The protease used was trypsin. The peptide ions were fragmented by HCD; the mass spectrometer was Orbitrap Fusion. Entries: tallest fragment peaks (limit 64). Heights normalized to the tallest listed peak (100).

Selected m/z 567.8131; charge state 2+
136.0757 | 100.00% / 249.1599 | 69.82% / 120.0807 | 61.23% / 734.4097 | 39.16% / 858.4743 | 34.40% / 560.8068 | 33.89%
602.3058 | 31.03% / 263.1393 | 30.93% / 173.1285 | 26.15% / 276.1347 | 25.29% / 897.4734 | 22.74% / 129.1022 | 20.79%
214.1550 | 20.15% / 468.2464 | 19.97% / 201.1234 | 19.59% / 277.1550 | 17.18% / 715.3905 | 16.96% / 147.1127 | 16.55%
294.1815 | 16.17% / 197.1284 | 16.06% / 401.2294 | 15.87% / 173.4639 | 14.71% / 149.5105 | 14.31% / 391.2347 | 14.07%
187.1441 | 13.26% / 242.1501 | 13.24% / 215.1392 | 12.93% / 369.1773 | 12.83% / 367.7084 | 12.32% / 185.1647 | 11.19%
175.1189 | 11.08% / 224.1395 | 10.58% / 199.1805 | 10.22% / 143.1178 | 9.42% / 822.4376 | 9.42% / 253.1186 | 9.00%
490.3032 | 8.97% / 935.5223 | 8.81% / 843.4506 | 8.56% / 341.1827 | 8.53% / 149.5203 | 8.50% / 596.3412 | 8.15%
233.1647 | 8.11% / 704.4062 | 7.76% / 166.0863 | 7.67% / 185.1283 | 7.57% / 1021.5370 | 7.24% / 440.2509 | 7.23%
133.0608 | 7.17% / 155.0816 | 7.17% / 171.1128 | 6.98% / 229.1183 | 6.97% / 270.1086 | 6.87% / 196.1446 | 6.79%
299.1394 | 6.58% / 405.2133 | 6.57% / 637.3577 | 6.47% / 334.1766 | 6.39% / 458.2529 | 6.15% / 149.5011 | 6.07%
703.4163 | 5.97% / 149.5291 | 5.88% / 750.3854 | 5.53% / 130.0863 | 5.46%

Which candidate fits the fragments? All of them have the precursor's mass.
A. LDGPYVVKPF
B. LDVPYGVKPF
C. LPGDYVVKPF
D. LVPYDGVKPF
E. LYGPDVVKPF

Best fit: E
Count of matched b and y ions: 6 for A, 6 for B, 5 for C, 5 for D and 9 for E.

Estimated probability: 0.99
Peak assignments: immonium Y at 136.0757, a2 at 249.1599, immonium F at 120.0807, y8 at 858.4743, y2 at 263.1393, b2 at 277.1550, y7²⁺ at 401.2294, y3 at 391.2347, internal GPDV at 369.1773, y4 at 490.3032, y1 at 166.0863, y9 at 1021.5370, internal GPD at 270.1086, b3 at 334.1766